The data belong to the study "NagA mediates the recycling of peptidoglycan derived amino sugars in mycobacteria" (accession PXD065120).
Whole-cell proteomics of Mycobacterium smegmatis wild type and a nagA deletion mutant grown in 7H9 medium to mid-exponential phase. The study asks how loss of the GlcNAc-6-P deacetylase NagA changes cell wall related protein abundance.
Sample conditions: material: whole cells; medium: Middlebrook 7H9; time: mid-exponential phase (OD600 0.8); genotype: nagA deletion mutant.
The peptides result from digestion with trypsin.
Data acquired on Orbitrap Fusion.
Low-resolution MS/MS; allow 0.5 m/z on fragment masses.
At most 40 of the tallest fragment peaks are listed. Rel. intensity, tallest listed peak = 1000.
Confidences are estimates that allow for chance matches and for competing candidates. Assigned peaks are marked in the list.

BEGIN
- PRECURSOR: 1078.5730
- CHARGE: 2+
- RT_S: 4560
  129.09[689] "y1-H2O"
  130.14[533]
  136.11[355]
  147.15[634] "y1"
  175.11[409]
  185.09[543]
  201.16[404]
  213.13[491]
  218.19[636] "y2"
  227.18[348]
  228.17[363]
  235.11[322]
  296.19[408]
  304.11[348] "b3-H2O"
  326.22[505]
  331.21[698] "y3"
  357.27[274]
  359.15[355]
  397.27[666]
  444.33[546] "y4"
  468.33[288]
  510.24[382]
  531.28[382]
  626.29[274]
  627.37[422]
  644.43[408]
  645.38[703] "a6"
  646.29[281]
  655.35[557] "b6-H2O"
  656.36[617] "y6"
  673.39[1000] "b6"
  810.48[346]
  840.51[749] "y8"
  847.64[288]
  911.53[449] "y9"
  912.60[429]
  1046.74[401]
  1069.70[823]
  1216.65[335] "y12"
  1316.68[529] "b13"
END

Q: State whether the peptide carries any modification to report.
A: None to report.

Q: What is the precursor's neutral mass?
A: 2155.131 Da, found by subtracting 1.00728 from the m/z and multiplying the difference by 2.

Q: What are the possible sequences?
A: YTGITHPGLFGTAPSPDLLAK (99%)

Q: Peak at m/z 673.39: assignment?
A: Ion b6 is the peak at m/z 673.39: the first 6 residues (YTGITH), charge 1+.

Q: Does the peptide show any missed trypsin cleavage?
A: None were missed.

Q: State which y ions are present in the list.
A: y1, y2, y3, y4, y6, y8, y9 and y12.